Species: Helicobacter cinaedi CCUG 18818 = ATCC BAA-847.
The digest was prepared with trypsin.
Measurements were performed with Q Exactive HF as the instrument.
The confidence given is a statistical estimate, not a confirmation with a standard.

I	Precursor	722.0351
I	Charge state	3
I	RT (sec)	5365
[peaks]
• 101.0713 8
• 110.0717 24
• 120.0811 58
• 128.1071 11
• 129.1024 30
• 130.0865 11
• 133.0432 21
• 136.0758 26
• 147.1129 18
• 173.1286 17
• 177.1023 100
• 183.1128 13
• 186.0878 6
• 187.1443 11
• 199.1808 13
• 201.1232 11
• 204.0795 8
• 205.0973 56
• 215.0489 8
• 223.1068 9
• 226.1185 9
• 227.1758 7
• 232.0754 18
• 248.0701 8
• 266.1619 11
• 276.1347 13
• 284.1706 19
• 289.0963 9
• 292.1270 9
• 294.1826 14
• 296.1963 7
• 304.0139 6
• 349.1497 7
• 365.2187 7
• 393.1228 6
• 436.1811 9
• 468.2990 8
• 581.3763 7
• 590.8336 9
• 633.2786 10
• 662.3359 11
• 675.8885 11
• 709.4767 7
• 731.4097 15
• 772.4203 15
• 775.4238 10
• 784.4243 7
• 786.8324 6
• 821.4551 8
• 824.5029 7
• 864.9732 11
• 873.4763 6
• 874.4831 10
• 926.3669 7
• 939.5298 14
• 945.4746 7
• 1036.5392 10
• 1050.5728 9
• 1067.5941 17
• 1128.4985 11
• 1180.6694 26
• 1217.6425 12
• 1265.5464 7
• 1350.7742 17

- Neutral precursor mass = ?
  2163.083 Da, obtained as 3 × (m/z − 1.00728).

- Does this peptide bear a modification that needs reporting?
  Yes, this peptide carries carbamidomethylation on C4.

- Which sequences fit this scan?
  - GFAC(cam)SYQGILQDDKLALHK (prob. 0.99)

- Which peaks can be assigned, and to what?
  imm Q = 101.0713, imm H = 110.0717, imm F = 120.0811, y1-H2O+ = 129.1024, y1-NH3+ = 130.0865, imm C(cam) = 133.0432, imm Y = 136.0758, y1+ = 147.1129, a2+ = 177.1023, QG internal = 186.0878, IL-CO internal = 199.1808, AC(cam)-CO internal = 204.0795, b2+ = 205.0973, IL internal = 227.1758, AC(cam) internal = 232.0754, C(cam)S internal = 248.0701, y2-H2O+ = 266.1619, b3+ = 276.1347, y2+ = 284.1706, YQ internal = 292.1270, YQG internal = 349.1497, SYQG internal = 436.1811, y4+ = 468.2990, y5+ = 581.3763, y10++ = 590.8336, y12++ = 675.8885, y6+ = 709.4767, y13-NH3++ = 731.4097, y14++ = 821.4551, y7+ = 824.5029, y15++ = 864.9732, y8+ = 939.5298, y9-NH3+ = 1050.5728, y9+ = 1067.5941, y10+ = 1180.6694, y12+ = 1350.7742

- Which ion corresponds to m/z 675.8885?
  The annotation at m/z 675.8885 is y12++, which stands for the last 12 residues (GILQDDKLALHK), charge 2+.